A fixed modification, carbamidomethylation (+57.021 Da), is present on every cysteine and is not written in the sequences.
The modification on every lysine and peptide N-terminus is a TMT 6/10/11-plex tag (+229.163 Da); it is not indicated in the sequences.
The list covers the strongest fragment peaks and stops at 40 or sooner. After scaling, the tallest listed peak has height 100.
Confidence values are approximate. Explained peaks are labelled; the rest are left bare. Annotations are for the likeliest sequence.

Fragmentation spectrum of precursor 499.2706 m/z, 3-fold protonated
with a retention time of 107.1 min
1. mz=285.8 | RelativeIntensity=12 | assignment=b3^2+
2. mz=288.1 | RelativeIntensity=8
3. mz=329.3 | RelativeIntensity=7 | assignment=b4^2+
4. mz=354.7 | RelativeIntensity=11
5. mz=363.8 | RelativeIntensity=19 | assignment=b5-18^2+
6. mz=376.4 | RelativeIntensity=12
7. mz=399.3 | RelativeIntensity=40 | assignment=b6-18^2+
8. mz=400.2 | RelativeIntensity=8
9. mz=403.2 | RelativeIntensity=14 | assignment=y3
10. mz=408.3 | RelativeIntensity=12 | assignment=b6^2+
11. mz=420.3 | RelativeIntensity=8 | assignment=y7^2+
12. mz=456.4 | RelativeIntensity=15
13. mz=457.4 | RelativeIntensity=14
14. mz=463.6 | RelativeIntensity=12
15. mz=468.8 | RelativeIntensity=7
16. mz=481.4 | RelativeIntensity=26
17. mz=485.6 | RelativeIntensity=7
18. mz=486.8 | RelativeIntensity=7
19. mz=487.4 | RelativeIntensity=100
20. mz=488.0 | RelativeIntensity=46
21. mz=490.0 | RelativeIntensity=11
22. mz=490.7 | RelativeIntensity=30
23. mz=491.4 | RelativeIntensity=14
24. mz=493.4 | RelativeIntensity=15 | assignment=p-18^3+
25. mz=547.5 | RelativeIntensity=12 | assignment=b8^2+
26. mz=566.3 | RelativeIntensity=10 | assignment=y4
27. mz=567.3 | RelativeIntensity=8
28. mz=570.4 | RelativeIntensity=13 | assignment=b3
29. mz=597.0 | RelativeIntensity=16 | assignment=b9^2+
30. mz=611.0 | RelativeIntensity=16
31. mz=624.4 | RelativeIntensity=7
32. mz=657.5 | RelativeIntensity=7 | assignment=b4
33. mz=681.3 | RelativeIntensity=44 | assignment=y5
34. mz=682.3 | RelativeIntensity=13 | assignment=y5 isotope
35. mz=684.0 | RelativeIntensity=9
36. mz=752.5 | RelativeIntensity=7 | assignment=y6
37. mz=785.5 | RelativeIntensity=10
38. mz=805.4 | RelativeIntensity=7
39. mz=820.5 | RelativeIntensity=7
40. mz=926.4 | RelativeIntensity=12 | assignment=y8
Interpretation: NILSSADYVER, confident
Modified residues: only the fixed ones
Chemical formula: C62[13C]4H107N16[15N]O22
Monoisotopic mass: 1494.7881 Da
Matched intensity: 40%
Cleavages seen: 7 of 10
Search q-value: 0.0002
From protein: Syntaxin-4 (STX4, Q12846)
Organism: Homo sapiens
Measured neutral mass: 1494.790 Da
Order not shown by the fragments: N1-L3, E10-R11

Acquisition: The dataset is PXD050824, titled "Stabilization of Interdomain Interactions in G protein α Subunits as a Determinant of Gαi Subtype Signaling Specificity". Source species: Homo sapiens. The peptides come from proteins digested with trypsin. These are CID spectra acquired on Orbitrap Fusion. Fragment masses are of low resolution, good to about 0.5 m/z.